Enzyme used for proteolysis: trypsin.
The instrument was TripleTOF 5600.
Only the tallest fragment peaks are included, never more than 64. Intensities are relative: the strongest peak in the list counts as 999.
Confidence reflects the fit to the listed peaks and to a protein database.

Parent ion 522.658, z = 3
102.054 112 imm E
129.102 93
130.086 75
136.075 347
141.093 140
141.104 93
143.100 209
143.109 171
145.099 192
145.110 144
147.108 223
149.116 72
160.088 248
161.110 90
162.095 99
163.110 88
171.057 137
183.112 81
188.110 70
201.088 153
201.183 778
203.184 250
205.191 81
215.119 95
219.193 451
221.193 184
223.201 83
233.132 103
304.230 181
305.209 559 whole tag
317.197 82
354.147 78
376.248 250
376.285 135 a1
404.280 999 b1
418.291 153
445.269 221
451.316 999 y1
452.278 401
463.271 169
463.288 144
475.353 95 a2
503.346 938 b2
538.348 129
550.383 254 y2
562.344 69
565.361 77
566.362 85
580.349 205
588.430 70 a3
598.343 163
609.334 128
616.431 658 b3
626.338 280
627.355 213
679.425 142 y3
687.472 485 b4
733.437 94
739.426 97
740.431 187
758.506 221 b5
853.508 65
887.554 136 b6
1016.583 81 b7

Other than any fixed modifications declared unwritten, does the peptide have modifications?
Yes, the following: an iTRAQ 8-plex tag on the N-terminus and an iTRAQ 8-plex tag on K9.

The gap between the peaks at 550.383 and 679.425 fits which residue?
The observed gap, 129.042, agrees with the residue mass of glutamate (E), 129.043.

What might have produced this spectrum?
[iTRAQ8plex]-VVLAAEEVK[iTRAQ8plex]
Estimated probability: 99%

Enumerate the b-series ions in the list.
b1, b2, b3, b4, b5, b6 and b7.